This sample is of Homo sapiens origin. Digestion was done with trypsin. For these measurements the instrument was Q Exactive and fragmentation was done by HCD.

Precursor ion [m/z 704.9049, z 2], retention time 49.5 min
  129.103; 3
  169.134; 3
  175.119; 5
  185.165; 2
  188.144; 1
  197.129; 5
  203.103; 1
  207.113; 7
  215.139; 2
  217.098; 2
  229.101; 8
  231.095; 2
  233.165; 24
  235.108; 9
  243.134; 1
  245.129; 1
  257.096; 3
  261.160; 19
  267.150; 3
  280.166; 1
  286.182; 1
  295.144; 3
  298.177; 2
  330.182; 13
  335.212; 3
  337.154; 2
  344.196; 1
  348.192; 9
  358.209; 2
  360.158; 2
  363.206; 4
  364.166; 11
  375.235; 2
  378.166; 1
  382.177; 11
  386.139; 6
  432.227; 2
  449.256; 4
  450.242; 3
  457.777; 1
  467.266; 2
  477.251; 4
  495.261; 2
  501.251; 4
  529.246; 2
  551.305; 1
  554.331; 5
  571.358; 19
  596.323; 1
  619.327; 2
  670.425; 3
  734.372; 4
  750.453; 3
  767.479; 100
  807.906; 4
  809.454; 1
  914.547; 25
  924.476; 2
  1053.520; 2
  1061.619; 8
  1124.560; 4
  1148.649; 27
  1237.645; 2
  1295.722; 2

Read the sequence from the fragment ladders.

The precursor at m/z 704.9049, charge 2+, has a neutral mass of 1407.795 Da.

From the C-terminus, the y series, with water plus one proton (19.018) as its origin:
y1 175.119: +156.101 = R
y3 375.235: +200.116 = tentatively L/I + S, or T + V, order unknown
y5 571.358: +196.123 = tentatively P + V, order unknown
y6 670.425: +99.067 = V
y7 767.479: +97.054 = P
y8 914.547: +147.068 = F
y9 1061.619: +147.072 = F
y10 1148.649: +87.030 = S
y11 1295.722: +147.073 = F
Step from the last y ion to MH+: 113.08 = L/I

b series from the N-terminal end, starting value H+ (1.007):
b2 261.160: +260.153 = tentatively F + L/I, order unknown
b3 348.192: +87.032 = S
b4 495.261: +147.069 = F

What the steps support is LFSFFPV[gap 196.123][gap 200.116]R; they leave the rest open. Read L as L or I.

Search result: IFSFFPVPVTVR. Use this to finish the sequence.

PV weighs 196.121, for the gap of 196.123.
TV weighs 200.116, for the gap of 200.116.
Whole peptide: calculated 1407.791 Da, measured 1407.795.

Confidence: firm
Annotated peaks:
169.13	internal PV-28
175.12	y1
197.13	internal PV
207.11	internal FS-28
217.10	internal FS-18
233.17	a2
235.11	internal FS
245.13	internal FP
261.16	b2
267.15	internal FF-28
280.17	internal PVT-18
295.14	internal FF
298.18	internal PVT
330.18	b3-18
344.20	internal FPV
348.19	b3
358.21	y3-17
364.17	internal FSF-18
375.24	y3
382.18	internal FSF
457.78	y8^2+
467.27	a4
477.25	b4-18
495.26	b4
529.25	internal FSFF
554.33	y5-17
571.36	y5
670.43	y6
750.45	y7-17
767.48	y7
914.55	y8
1061.62	y9
1148.65	y10
1295.72	y11